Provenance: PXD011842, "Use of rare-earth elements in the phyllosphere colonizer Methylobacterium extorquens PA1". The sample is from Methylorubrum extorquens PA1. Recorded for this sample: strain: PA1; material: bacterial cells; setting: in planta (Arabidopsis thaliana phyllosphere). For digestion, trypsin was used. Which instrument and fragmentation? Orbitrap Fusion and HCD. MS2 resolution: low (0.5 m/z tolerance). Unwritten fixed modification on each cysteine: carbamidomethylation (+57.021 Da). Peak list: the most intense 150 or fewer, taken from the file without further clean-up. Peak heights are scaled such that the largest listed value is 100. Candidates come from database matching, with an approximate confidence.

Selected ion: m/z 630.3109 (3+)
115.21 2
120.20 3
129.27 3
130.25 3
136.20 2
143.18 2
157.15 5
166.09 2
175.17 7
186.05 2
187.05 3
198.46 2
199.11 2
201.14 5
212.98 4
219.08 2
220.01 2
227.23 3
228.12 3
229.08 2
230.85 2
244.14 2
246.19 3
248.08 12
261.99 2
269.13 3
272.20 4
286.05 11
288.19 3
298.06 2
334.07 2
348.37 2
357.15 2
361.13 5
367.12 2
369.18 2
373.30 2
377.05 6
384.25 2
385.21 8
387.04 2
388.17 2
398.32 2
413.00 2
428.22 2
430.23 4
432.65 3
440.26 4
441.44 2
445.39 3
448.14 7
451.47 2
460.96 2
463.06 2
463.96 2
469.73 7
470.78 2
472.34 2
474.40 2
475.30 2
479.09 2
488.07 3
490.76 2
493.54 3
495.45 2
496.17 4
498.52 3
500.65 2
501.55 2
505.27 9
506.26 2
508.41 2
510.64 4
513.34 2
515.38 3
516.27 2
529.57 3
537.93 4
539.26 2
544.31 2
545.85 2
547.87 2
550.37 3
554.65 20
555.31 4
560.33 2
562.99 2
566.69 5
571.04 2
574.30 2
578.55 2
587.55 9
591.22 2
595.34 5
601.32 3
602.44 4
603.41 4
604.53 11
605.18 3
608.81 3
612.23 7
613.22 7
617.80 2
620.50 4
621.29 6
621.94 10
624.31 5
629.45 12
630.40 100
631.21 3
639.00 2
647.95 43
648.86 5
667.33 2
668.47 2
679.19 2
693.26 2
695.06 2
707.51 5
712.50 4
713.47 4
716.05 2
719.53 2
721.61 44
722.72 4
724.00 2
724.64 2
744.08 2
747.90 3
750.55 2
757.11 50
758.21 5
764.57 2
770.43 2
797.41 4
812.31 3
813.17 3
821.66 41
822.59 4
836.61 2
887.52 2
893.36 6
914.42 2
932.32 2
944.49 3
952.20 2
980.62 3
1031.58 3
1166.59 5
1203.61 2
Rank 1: SCEAFSVVAGPGMRPAPR, probability 99%
PTMs: only the fixed ones
Chemical formula: C80H129N25O24S2
Theoretical neutral mass: 1887.9084 Da
Error: +1.3 ppm
Explained intensity: 35%
Organism: Methylorubrum extorquens
Explained peaks: 157.15 = y1-H2O, 175.17 = y1, 248.08 = b2, 272.20 = y2, 377.05 = b3, 440.26 = y4, 448.14 = b4, 469.73 = y9^2, 554.65 = y11^2, 595.34 = b5, 604.53 = y12^2, 624.31 = precursor-H2O^3, 647.95 = y13^2, 721.61 = y14^2, 757.11 = y15^2, 821.66 = y16^2